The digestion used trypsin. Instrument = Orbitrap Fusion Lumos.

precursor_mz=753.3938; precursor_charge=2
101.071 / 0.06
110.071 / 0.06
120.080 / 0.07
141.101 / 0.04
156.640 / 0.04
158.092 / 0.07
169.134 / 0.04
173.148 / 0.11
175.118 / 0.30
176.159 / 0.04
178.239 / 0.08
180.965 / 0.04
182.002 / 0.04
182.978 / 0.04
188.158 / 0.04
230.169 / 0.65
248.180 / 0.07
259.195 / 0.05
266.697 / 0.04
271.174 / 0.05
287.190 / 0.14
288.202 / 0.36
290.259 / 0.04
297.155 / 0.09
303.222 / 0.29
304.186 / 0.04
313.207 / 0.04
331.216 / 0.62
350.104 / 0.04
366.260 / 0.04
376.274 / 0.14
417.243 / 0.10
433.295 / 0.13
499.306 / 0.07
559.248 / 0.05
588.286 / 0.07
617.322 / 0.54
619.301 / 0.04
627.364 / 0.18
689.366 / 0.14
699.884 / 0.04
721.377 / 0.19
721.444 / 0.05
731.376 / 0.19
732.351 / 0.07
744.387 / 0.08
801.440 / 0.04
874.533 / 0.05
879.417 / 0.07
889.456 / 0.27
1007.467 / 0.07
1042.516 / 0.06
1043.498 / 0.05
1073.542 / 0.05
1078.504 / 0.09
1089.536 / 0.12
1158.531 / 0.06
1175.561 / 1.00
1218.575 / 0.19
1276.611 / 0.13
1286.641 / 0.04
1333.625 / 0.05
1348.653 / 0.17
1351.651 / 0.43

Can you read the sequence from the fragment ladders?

The precursor sits at m/z 753.3938 with charge 2+, so the neutral mass is 1504.773 Da.

y series, read from the C-terminus, beginning at water plus a proton (19.018):
y1 175.118: +156.100 = R
y2 288.202: +113.084 = L/I
y3 417.243: +129.041 = E
y5 617.322: +200.079 = a gap, perhaps A + E
y6 732.351: +115.029 = D
y7 879.417: +147.066 = F
y8 1007.467: +128.050 = Q
y9 1078.504: +71.037 = A
y10 1175.561: +97.057 = P
Delta (MH+ - last y): 330.22 = T with the terminal +229.16

b series, read from the N-terminus, starting from a proton (1.007):
b1 331.216: +330.209 = T with the terminal +229.16
b3 499.306: +168.090 = a gap, perhaps A + P
b4 627.364: +128.058 = Q
b6 889.456: +262.092 = a gap, perhaps D + F, or M + M
b8 1089.536: +200.080 = a gap, perhaps A + E
b9 1218.575: +129.039 = E
From the last b ion to the whole peptide (MH+ - H2O): 269.19 = a gap, perhaps L/I + R

Combined: [TMT6plex]-TPAQFD[200.080 Da]ELR. These steps give only the mass of each gap. Leu and Ile weigh the same, so both are written L.

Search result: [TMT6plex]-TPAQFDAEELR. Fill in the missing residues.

Gap 200.080 -> AE (200.080)
Calculated mass 1504.772 Da; observed 1504.773 Da.

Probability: 99%
Matched peaks:
mz,ion
1175.561,y10
230.169,intact tag
331.216,b1
617.322,y5
288.202,y2
175.118,y1
303.222,a1
889.456,b6
1218.575,b9
627.364,b4
1089.536,b8
417.243,y3
297.155,internal PAQ
1078.504,y9
744.387,prec-18(2+)
879.417,y7
499.306,b3
588.286,y10(2+)
120.080,immonium F
158.092,y1-17
1007.467,y8
732.351,y6
1158.531,y10-17
101.071,immonium Q
271.174,y2-17
559.248,internal PAQFD